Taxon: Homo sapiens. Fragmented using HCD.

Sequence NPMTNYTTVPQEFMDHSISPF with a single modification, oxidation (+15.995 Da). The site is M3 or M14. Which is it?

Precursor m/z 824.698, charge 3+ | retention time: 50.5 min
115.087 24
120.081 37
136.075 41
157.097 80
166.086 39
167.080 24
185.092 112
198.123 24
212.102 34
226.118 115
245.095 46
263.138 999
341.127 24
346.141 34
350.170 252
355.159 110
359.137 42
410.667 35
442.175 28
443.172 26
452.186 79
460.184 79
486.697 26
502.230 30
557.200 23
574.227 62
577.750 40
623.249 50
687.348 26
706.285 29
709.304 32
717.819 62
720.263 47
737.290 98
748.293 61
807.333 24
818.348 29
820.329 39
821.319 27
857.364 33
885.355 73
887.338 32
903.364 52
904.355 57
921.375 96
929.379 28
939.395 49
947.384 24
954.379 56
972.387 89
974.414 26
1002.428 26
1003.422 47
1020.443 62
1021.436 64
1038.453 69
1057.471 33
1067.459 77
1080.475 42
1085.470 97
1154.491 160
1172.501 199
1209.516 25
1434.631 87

Site assignment: M3 (NPM[Oxidation]TNYTTVPQEFMDHSISPF). When tested against b4 at 460.184, b6 at 737.290 and y12 at 1434.631, the placement at M3 holds and the placement at M14 does not.

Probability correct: 99%
Peak annotations: F immonium (120.081), Y immonium (136.075), int(SP-CO) (157.097), y1 (166.086), int(SP-H2O) (167.080), int(SP) (185.092), int(PQ-CO) (198.123), b2 (212.102), int(PQ) (226.118), int(PM[Oxidation]) (245.095), y2 (263.138), b3-H2O (341.127), int(PM[Oxidation]T) (346.141), y3 (350.170), int(PQE) (355.159), b3 (359.137), b4-H2O (442.175), b4 (460.184), int(PQEF) (502.230), b5-NH3 (557.200), b5 (574.227), int(PM[Oxidation]TNY) (623.249), y6 (687.348), y12-NH3++ (709.304), y12++ (717.819), b6-NH3 (720.263), b6 (737.290), int(PQEFMD) (748.293), b7-H2O (820.329), b8-H2O (921.375), b9-H2O (1020.443), b9 (1038.453), y18++ (1057.471), y9 (1080.475), y10 (1209.516), y12 (1434.631)